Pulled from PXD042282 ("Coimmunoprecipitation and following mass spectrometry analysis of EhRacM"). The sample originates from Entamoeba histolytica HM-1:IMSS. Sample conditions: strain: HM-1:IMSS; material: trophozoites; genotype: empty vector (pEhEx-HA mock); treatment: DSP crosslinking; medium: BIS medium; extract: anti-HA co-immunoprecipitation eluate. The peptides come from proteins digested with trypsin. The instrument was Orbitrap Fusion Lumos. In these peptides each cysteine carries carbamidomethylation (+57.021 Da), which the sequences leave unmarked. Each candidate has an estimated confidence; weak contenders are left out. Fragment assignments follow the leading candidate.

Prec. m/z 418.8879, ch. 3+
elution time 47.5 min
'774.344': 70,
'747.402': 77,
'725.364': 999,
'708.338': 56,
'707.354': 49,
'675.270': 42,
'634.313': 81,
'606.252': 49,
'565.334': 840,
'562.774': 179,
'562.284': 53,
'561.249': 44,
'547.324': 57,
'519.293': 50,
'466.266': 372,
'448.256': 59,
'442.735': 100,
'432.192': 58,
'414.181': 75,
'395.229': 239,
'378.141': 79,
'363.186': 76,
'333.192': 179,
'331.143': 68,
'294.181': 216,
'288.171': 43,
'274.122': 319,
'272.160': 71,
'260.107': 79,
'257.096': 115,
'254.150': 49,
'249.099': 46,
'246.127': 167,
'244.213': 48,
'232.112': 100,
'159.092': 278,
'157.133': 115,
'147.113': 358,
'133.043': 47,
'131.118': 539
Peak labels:
y1 147.113
y2 333.192
y4 519.293
y5 634.313
y6 747.402
y7 2+ 442.735
y9-H2O 2+ 562.284
y9-NH3 2+ 562.774
W immonium 159.092
Candidate: IQEHIDSVWK
Probability correct: 99%
PTMs: none | Matched intensity: 21% | Bonds covered: 6 of 9 | Observed mass: 1253.642 Da
Apparently also in the isolation window: LCVATFK [z=2] - b2 274.122, y2 294.181, y3 395.229, y4 466.266, y5 565.334, y6 725.364